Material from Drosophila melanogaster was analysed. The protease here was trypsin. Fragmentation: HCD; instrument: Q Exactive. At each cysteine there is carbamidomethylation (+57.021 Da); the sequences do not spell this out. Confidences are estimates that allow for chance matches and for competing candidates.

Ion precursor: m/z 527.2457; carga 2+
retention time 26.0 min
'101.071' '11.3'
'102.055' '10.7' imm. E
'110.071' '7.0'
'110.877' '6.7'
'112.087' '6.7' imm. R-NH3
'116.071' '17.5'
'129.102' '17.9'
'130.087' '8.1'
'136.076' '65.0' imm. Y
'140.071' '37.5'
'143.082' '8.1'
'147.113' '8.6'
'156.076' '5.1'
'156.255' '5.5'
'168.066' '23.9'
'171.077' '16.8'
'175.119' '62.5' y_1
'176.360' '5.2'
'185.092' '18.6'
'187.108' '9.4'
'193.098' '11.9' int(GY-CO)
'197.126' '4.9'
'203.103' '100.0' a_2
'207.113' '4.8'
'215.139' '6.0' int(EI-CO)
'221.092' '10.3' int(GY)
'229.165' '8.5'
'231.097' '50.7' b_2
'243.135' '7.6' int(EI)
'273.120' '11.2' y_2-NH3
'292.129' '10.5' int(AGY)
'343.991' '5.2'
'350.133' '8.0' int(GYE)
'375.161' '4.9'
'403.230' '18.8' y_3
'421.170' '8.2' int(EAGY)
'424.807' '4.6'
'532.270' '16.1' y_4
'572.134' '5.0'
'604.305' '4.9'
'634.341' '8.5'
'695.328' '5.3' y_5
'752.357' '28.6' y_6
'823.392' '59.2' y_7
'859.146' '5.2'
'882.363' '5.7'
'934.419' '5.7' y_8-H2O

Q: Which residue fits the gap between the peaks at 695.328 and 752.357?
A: Gap: 57.029 | Match: glycine (G) | Residue mass: 57.021

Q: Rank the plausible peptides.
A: TEAGYEIDR (near certain)

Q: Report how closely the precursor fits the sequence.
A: The theoretical value, m/z 527.2460, yields a relative error of -0.6 ppm.

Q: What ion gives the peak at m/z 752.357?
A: m/z 752.357 corresponds to y_6, i.e. the last 6 residues (GYEIDR), charge 1+.

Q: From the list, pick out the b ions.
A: b2.